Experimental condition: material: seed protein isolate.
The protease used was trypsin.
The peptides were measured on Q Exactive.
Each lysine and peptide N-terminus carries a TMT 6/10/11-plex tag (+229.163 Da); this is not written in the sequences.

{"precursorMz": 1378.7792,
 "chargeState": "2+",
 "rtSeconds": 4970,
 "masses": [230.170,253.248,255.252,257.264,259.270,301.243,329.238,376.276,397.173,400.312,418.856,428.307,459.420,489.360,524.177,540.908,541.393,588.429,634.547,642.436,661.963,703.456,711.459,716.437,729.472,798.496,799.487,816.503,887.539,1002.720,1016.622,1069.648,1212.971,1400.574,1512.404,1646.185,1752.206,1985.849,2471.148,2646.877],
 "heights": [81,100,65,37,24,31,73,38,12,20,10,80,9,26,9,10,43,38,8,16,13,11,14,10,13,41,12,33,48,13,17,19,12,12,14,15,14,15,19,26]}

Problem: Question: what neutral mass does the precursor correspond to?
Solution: 2755.544 Da, found by subtracting 1.00728 from the m/z and multiplying the difference by 2.

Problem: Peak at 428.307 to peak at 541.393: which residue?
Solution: Observed difference: 113.086. Matching residue: leucine or isoleucine (L/I). Residue mass: 113.084.

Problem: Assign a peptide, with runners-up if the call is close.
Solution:
#1 VVITSSISAVTPSPDWPSDVIK (0.99)

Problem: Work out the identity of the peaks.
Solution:
tag ion: 230.170
a1: 301.243
b1: 329.238
y1: 376.276
internal PSPD: 397.173
a2: 400.312
b2: 428.307
y2: 489.360
b3: 541.393
y3: 588.429
b4: 642.436
y4: 703.456
b5-H2O: 711.459
b5: 729.472
b6-H2O: 798.496
b6: 816.503
y6: 887.539
b8: 1016.622
b9-H2O: 1069.648

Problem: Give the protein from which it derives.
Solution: NAD-dependent epimerase/dehydratase domain-containing protein (KIW84_063590, A0A9D4W9Y0, Pisum sativum), residues 142 to 163.